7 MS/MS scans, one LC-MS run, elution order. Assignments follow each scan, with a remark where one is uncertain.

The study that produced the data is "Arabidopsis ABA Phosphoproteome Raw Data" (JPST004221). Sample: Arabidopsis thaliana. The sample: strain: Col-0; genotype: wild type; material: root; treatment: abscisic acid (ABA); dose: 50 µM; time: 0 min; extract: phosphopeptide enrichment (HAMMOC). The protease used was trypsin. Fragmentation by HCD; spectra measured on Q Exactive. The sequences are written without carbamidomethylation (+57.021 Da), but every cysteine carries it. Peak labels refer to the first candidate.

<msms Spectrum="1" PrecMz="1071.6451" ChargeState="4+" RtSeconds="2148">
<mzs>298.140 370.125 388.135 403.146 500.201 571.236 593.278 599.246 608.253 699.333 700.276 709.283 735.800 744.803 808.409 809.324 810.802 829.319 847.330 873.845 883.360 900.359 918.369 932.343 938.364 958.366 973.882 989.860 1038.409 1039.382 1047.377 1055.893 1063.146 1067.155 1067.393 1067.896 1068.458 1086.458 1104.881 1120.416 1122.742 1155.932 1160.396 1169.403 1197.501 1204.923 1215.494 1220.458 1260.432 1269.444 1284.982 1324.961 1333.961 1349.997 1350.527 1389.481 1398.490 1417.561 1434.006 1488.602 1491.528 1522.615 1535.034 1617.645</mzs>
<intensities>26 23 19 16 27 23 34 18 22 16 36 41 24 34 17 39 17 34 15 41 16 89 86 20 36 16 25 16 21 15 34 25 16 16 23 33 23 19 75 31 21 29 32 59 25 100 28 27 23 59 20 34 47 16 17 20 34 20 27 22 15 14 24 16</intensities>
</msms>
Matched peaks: y5 = 593.28, y7 = 808.41, y14^2 = 810.80, y16^2 = 932.34, y17^2 = 989.86, y18^2 = 1047.38, y19^2 = 1104.88, y20^2 = 1169.40, y21^2 = 1204.92, y22^2 = 1269.44, y23^2 = 1333.96, y24^2 = 1398.49, y25^2 = 1434.01, y26^2 = 1491.53, y27^2 = 1535.03, y30^3 = 1122.74, y37^4 = 1039.38, b3 = 388.14, b7 = 847.33, b8 = 918.37, b10 = 1086.46, b11 = 1215.49, b11^2 = 608.25, b13 = 1417.56, b13^2 = 709.28, b14 = 1488.60, b14^2 = 744.80, b15 = 1617.65, b15^2 = 809.32, b16^2 = 873.85, b17^2 = 938.36, b18^2 = 973.88, b19^2 = 1038.41, y14-H3PO4 = 1522.62, y16-H3PO4^2 = 883.36, y19-H3PO4^2 = 1055.89, y20-H3PO4^2 = 1120.42, y20-H2O^2 = 1160.40, y21-H3PO4^2 = 1155.93, y22-H3PO4^2 = 1220.46, y22-H2O^2 = 1260.43, y23-H3PO4^2 = 1284.98, y23-H2O^2 = 1324.96, y24-H2O^2 = 1389.48, b3-H2O = 370.13, b7-H2O = 829.32, b8-H2O = 900.36, b10-H2O = 1068.46, b11-H2O = 1197.50, b11-H2O^2 = 599.25, b13-H2O^2 = 700.28, b14-H2O^2 = 735.80, precursor-NH3^4 = 1067.39, internal PAE = 298.14, internal AESD = 403.15, internal PAESD = 500.20, internal PAESDA = 571.24
Match: EEEESKDAPAESDAEEEAEDDDNEGDDS[Phospho]DNESKSEETK
Posterior probability: 85%
Other candidates: EEEESKDAPAESDAEEEAEDDDNEGDDSDNES[Phospho]KSEETK (10%)
The fragments leave the site open.
Mods: phosphorylation on S28

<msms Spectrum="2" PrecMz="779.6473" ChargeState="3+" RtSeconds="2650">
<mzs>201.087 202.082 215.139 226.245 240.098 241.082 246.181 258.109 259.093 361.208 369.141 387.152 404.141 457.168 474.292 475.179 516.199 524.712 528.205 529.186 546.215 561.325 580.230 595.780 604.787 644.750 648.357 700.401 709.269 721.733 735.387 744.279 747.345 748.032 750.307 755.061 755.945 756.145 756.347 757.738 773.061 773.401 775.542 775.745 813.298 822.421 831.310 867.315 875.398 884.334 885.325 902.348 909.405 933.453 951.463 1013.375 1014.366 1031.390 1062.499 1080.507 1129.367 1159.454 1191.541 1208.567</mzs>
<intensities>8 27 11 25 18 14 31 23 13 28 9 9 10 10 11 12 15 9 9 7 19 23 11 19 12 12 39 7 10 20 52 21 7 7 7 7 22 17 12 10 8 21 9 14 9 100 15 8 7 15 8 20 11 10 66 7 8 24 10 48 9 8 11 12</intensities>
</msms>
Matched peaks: y2 = 246.18, y3 = 361.21, y4 = 474.29, y5 = 561.33, y6 = 648.36, y7 = 735.39, y8 = 822.42, y9 = 951.46, y10 = 1080.51, y11 = 1208.57, y11^2 = 604.79, b2 = 202.08, b4 = 404.14, b5 = 475.18, b6 = 546.22, b11 = 1129.37, y9-H2O = 933.45, y10-H2O = 1062.50, y11-NH3 = 1191.54, y11-H2O^2 = 595.78, b5-H2O = 457.17, b6-H2O = 528.21, b6-NH3 = 529.19, b8-H2O = 744.28, b9-H3PO4 = 831.31, b10-H3PO4 = 902.35, b11-H3PO4 = 1031.39, b12-H3PO4 = 1159.45, internal AE = 201.09, internal EQ-H2O = 240.10, internal EE-H2O = 241.08, internal EQ = 258.11, internal EE = 259.09, internal EQE-H2O = 369.14, internal EQE = 387.15
Match: SNSDAASES[Phospho]AEQEESSSSIDVK
Posterior probability: 60%
Other candidates: SNSDAAS[Phospho]ESAEQEESSSSIDVK (40%)
The fragments leave the site open.

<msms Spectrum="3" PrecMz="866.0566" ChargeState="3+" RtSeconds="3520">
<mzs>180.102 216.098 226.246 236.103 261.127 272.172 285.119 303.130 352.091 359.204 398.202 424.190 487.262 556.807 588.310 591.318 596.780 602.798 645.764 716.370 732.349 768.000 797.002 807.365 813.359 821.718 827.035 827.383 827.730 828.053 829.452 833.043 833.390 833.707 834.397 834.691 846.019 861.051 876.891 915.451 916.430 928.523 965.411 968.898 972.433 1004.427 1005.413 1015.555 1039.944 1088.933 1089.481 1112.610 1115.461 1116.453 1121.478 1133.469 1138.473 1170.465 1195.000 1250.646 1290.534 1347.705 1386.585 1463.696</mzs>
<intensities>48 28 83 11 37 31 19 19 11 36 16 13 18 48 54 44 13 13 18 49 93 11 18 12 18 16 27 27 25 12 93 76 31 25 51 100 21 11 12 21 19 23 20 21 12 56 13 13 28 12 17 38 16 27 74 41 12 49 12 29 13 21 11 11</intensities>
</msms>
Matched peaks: y2 = 272.17, y3 = 359.20, y4 = 487.26, y5 = 588.31, y6 = 716.37, y7 = 829.45, y8 = 928.52, y9 = 1015.56, y10 = 1112.61, y10^2 = 556.81, y13 = 1463.70, y13^2 = 732.35, b2 = 216.10, b3 = 303.13, b10 = 1005.41, b11 = 1133.47, y11-H3PO4^2 = 591.32, b3-H2O = 285.12, b4-H2O = 398.20, b11-H2O = 1115.46, b11-NH3 = 1116.45, b14-H3PO4 = 1386.59, precursor-H3PO4^3 = 833.39, internal PSS[Phospho] = 352.09
Match: TNSIENSGSDQPSS[Phospho]PSVLQTQSPR
Posterior probability: 95%
Other candidates: TNSIENSGSDQPS[Phospho]SPSVLQTQSPR (5%)
The fragments leave the site open.
Mods: phosphorylation on S14

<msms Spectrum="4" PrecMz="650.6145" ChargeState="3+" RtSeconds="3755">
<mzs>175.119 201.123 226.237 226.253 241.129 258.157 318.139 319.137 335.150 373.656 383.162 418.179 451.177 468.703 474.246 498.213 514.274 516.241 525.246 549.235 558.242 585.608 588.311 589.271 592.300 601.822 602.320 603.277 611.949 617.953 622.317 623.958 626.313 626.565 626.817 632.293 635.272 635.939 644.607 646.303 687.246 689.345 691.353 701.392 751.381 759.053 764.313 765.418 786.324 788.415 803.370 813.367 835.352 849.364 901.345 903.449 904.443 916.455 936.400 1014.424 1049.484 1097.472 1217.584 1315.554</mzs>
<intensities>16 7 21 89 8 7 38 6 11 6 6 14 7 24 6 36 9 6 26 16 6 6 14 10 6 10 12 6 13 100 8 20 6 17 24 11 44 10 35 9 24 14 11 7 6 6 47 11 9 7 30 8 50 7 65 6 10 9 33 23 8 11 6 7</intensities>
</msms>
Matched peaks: y1 = 175.12, y2 = 335.15, y3 = 498.21, y4 = 635.27, y4^2 = 318.14, y5 = 764.31, y6 = 835.35, y6^2 = 418.18, y7 = 936.40, y7^2 = 468.70, y8 = 1049.48, y8^2 = 525.25, y10^2 = 632.29, b2 = 258.16, b5 = 687.25, b6 = 786.32, b7 = 901.35, b7^2 = 451.18, b8 = 1014.42, b9^2 = 558.24, b11 = 1315.55, y5-H2O^2 = 373.66, y8-H2O^2 = 516.24, b2-NH3 = 241.13, b4-H3PO4 = 474.25, b5-H3PO4 = 589.27, b7-H3PO4 = 803.37, b8-H3PO4 = 916.46, b9-H2O = 1097.47, b9-H2O^2 = 549.24, b11-H3PO4 = 1217.58, precursor-H3PO4^3 = 617.95, precursor-H2O^3 = 644.61
Match: TRS[Phospho]FDVDLTAEHYCR
Posterior probability: 98%
Mods: phosphorylation on S3

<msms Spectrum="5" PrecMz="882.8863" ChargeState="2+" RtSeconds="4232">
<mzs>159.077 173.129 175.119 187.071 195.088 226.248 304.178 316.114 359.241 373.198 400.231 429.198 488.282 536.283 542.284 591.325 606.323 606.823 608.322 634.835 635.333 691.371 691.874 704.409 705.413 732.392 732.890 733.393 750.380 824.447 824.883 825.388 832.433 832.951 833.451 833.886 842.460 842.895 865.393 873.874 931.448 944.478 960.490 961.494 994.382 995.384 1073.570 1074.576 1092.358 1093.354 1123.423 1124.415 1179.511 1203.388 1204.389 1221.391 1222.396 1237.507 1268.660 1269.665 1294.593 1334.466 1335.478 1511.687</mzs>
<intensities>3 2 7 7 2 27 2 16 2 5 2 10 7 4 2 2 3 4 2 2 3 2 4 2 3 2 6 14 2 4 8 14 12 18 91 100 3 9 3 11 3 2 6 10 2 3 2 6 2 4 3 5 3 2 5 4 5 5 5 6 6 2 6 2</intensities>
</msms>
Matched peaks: y1 = 175.12, y3 = 359.24, y4 = 488.28, y6 = 750.38, y11 = 1294.59, b2 = 304.18, b3-H3PO4 = 373.20, b10-H3PO4 = 1179.51, precursor-H2O^2 = 873.87, internal DEA = 316.11, internal DEAL = 429.20
Match: RFS[Phospho]GTQEEFDEALR
Posterior probability: 90%
Mods: phosphorylation on S3

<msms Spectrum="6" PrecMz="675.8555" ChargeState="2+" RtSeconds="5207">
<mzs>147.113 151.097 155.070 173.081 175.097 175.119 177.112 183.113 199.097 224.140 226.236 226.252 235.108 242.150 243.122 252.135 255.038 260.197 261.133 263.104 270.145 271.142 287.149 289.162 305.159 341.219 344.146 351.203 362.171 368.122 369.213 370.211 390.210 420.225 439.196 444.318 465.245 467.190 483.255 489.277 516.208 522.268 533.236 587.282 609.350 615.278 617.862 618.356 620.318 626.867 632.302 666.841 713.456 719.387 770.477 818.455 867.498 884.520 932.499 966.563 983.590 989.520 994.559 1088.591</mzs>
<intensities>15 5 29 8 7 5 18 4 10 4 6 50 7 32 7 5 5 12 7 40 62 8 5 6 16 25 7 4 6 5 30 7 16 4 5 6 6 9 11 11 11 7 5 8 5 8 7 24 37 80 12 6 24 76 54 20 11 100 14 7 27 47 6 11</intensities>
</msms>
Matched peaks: y1 = 147.11, y2 = 260.20, y4 = 444.32, y7 = 713.46, y8 = 770.48, y9 = 884.52, y10 = 983.59, b2 = 255.04, b3 = 368.12, b4 = 467.19, y9-NH3 = 867.50, y10-NH3 = 966.56, b3-H3PO4 = 270.15, b4-H3PO4 = 369.21, b5-H3PO4 = 483.26, a4 = 439.20, precursor-H3PO4^2 = 626.87, internal VNG = 271.14
Match: SS[Phospho]LVNGPTAALLK
Posterior probability: 55%
Other candidates: S[Phospho]SLVNGPTAALLK (40%)
The fragments leave the site open.

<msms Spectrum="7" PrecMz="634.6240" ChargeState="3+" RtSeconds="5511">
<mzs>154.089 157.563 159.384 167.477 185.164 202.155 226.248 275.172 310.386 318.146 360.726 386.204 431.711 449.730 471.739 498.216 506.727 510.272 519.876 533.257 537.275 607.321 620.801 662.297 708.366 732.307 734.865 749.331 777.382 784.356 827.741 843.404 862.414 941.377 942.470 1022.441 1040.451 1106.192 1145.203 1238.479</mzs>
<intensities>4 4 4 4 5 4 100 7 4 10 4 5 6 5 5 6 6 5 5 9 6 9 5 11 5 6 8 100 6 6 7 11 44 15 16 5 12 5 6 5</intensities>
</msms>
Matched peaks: y2 = 275.17, y4 = 533.26, y5 = 662.30, y6 = 749.33, y7 = 862.41, y7^2 = 431.71, b9 = 941.38, b10 = 1040.45, y3-H2O = 386.20, y6-NH3 = 732.31, y14-H3PO4^2 = 734.87, b3-H2O = 318.15, b9-H3PO4 = 843.40, b10-H3PO4 = 942.47, b10-H2O = 1022.44
Match: FSTPLGS[Phospho]GNVLSEEEQK
Posterior probability: 35%
Other candidates: FST[Phospho]PLGSGNVLSEEEQK (30%); FS[Phospho]TPLGSGNVLSEEEQK (20%)
The fragments leave the site open.